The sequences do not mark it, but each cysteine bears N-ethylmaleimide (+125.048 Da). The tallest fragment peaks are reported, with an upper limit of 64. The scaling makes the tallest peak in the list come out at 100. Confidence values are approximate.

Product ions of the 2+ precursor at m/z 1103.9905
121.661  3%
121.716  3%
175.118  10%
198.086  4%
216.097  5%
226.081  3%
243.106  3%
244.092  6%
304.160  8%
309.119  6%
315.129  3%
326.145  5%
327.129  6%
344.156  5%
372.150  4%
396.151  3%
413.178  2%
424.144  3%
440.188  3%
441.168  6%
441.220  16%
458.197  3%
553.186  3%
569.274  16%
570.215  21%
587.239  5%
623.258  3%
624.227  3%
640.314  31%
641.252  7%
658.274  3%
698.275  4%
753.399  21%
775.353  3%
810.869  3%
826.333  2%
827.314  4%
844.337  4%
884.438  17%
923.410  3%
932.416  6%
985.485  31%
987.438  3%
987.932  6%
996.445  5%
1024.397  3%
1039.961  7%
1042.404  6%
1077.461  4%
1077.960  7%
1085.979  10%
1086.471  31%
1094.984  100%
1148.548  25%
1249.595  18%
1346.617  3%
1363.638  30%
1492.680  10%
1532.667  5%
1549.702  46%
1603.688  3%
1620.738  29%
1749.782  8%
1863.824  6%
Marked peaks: y1 at 175.118 | y2 at 304.160 | y3 at 441.220 | y4 at 569.274 | y5 at 640.314 | y6 at 753.399 | y7 at 884.438 | y8 at 985.485 | y9 at 1148.548 | y10 at 1249.595 | y11 at 1363.638 | y12 at 1492.680 | y13 at 1549.702 | y13++ at 775.353 | y14 at 1620.738 | y14++ at 810.869 | y15 at 1749.782 | y16 at 1863.824 | y16++ at 932.416 | y17++ at 996.445 | y18++ at 1039.961 | b2 at 216.097 | b3 at 344.156 | b4 at 458.197 | b5 at 587.239 | b6 at 658.274 | b8 at 844.337 | y11-NH3 at 1346.617 | y13-NH3 at 1532.667 | y16-H2O++ at 923.410 | y17-H2O++ at 987.438 | y17-NH3++ at 987.932 | b2-H2O at 198.086 | b3-H2O at 326.145 | b3-NH3 at 327.129 | b4-H2O at 440.188 | b4-NH3 at 441.168 | b5-NH3 at 570.215 | b6-NH3 at 641.252 | b7-NH3 at 698.275 | b8-H2O at 826.333 | b8-NH3 at 827.314 | b10-NH3 at 1042.404 | p-H2O++ at 1094.984 | internal-NE-H2O at 226.081 | internal-QN at 243.106 | internal-NE at 244.092 | internal-NEA at 315.129 | internal-QNE at 372.150
Leading candidate: QSQNEAGENTYTMLAQHER (confident)
Chemical formula: C89H139N29O35S | Mass error: -2.0 ppm | Explained intensity: 87% | Cleavages seen: 18 of 18 | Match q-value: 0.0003 | Precursor neutral mass: 2205.966 Da

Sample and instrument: The study covers Yarrowia lipolytica and Rhodotorula toruloides. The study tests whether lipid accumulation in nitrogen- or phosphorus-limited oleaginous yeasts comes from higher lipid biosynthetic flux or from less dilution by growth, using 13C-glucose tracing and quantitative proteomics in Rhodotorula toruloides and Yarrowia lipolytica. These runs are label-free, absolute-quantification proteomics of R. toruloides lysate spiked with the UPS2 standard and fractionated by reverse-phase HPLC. Proteins were proteolysed with trypsin. The spectra were recorded with HCD fragmentation.